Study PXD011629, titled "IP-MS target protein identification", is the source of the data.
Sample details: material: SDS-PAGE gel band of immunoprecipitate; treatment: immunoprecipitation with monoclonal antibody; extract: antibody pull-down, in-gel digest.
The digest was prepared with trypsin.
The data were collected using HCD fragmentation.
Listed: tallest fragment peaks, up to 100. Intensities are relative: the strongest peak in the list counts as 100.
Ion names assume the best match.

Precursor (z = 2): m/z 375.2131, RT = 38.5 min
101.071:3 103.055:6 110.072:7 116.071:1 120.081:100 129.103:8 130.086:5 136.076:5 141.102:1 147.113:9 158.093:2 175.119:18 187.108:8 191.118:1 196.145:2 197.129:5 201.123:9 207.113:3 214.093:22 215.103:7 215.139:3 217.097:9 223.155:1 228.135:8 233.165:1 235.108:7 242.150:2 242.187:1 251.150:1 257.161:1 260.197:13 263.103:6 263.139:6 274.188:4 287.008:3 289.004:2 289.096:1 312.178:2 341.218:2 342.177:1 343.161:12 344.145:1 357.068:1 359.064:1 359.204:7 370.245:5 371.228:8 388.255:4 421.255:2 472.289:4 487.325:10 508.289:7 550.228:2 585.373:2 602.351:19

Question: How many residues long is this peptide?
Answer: The peptide is 7 residues long.

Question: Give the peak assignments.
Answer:
147.113,y1+ +K
260.197,y2+ +L
388.255,y4+ +GA
487.325,y5+ +V
263.103,b2+ +DF
129.103,y1-H2O+
130.086,y1-NH3+
242.187,y2-H2O+
370.245,y4-H2O+
371.228,y4-NH3+
235.108,a2+
228.135,internal-VGA
242.150,internal-GAL
341.218,internal-VGAL
120.081,F immonium

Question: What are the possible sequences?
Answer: DFVGALK (strong)

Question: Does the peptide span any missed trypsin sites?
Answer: Zero missed sites.

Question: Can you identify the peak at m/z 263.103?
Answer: m/z 263.103 = b2+; the first 2 residues (DF), charge 1+.

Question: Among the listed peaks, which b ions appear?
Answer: b2.

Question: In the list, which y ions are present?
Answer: y1, y2, y4 and y5.